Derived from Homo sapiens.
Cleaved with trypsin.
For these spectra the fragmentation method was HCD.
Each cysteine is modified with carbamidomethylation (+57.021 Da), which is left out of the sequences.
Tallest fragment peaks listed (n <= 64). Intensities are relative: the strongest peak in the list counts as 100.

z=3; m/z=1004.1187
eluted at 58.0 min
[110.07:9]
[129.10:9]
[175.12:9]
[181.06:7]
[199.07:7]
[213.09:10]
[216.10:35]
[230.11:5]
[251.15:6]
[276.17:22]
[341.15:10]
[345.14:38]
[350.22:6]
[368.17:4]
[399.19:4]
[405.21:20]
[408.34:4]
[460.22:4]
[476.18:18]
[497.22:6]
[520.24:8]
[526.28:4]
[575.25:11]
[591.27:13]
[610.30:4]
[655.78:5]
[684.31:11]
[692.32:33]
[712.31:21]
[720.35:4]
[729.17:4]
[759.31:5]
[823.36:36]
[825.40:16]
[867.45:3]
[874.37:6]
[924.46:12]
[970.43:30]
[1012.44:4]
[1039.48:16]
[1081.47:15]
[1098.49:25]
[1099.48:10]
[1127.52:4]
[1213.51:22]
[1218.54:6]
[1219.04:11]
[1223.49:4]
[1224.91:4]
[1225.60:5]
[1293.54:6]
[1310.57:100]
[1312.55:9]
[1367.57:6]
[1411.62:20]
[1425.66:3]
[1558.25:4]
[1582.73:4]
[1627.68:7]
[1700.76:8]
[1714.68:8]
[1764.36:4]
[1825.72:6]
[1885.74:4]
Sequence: SQEMVHLVN[Deamidated]KESSETPDQFMTADETR - 99%
PTMs: deamidation on N9 | Molecular formula: C124H196N34O49S2 | Calculated monoisotopic mass: 3009.3332 Da | Precursor error: +0.4 ppm | Intensity explained: 79% | From protein: CD44 antigen (CD44, P16070) | Taxon: Homo sapiens | Order taken from the database: S1-Q2, K10-S12, S13-E14
Interpreted peaks: imm H = 110.07, y1 = 175.12, b2-NH3 = 199.07, int. PD = 213.09, b2 = 216.10, int. HL = 251.15, y2 = 276.17, int. PDQ = 341.15, b3 = 345.14, int. VHL = 350.22, int. MVH = 368.17, y3 = 405.21, b4 = 476.18, int. EMVH = 497.22, y4 = 520.24, b5 = 575.25, y5 = 591.27, y11^2+ = 655.78, y6 = 692.32, b6 = 712.31, y7 = 823.36, b7 = 825.40, b8 = 924.46, y8 = 970.43, b18-NH3^2+ = 1012.44, b9 = 1039.48, y9-NH3 = 1081.47, y9 = 1098.49, y10 = 1213.51, y11-NH3 = 1293.54, y11 = 1310.57, y12 = 1411.62, y14 = 1627.68, b15 = 1700.76